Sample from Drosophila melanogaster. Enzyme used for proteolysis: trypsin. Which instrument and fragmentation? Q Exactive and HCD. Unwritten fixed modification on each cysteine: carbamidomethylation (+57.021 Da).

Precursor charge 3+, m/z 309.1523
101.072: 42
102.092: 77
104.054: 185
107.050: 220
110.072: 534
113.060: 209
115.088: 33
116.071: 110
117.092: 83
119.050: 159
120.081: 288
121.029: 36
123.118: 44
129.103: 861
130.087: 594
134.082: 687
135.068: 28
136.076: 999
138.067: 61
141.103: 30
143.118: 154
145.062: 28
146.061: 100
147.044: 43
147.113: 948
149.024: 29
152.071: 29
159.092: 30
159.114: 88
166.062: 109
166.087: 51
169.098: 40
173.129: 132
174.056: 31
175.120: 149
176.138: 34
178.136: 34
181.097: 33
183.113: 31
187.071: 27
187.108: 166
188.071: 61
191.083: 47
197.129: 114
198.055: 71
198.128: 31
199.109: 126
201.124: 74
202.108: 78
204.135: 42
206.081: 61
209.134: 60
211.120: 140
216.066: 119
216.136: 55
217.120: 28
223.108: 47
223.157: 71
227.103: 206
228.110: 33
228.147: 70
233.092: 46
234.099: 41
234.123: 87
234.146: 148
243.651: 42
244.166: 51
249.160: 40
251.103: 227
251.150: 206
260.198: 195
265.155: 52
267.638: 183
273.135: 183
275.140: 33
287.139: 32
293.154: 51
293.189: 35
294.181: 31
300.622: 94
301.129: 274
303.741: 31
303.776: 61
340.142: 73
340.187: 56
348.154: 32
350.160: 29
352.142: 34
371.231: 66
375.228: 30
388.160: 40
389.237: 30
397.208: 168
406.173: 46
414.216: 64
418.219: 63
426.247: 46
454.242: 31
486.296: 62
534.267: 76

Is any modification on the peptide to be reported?
Modifications to report: none.

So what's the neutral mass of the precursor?
Neutral mass: 924.435 Da; formula: (m/z − 1.00728) × 3.

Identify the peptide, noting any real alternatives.
DYLHYSK
P(correct): 0.90
Other candidates: none

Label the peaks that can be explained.
136.076 = immonium Y | 147.113 = y1 | 129.103 = y1-H2O | 130.087 = y1-NH3 | 110.072 = immonium H | 251.103 = a2 | 267.638 = y4²⁺ | 397.208 = y3 | 234.146 = y2 | 199.109 = y3²⁺ | 534.267 = y4 | 414.216 = int YLH | 216.136 = y2-H2O | 388.160 = int HYS | 217.120 = y2-NH3

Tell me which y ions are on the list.
y1, y2, y3 and y4.

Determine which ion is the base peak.
m/z 136.076: immonium Y, the immonium ion of tyrosine.